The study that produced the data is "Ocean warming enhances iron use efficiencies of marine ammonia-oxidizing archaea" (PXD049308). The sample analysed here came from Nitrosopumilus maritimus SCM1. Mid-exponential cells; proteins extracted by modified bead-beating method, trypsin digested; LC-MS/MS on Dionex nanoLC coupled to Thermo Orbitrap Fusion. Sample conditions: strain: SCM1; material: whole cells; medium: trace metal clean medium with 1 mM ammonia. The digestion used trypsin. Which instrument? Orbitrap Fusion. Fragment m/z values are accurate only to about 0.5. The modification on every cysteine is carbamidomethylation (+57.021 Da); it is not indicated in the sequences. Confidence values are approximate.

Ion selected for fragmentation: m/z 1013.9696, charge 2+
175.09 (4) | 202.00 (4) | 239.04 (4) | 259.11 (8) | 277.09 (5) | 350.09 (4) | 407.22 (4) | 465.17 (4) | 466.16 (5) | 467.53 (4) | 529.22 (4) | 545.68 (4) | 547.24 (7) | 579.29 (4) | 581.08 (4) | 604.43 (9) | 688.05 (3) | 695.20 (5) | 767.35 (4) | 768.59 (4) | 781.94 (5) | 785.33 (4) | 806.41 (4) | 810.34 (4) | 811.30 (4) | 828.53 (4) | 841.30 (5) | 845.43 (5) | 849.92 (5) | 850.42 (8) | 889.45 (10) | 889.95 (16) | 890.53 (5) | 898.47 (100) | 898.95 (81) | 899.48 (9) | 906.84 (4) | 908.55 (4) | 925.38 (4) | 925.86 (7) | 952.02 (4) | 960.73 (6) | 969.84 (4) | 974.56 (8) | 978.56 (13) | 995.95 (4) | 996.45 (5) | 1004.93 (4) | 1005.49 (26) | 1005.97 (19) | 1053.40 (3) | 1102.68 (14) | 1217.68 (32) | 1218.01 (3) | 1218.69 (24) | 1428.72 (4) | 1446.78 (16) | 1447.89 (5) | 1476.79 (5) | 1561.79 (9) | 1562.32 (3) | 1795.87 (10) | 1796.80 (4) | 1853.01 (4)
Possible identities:
* ACPHDNDDKEQISGTALR (confidence 0.99)
Modified residues: only the fixed ones
Precursor error: +3.6 ppm
Matched intensity: 45%
Backbone bonds with an ion: 12 of 17
Taxon: Nitrosopumilus maritimus
Neutral mass: 2025.925 Da
Order not shown by the fragments: Q11-I12, S13-L17
Fragment matches: y(1) (175.09) | y(6) (604.43) | y(8) (845.43) | y(9) (974.56) | y(10) (1102.68) | y(11) (1217.68) | y(13) (1446.78) | y(14) (1561.79) | y(15)²⁺ (849.92) | y(16) (1795.87) | y(16)²⁺ (898.47) | y(17)²⁺ (978.56) | b(4) (466.16) | b(6) (695.20) | b(7) (810.34) | b(8) (925.38) | b(9) (1053.40) | y(8)-NH3 (828.53) | y(13)-H2O (1428.72) | y(16)-H2O²⁺ (889.45) | precursor-H2O²⁺ (1004.93) | y(13) M+1 (1447.89) | y(16) M+1 (1796.80)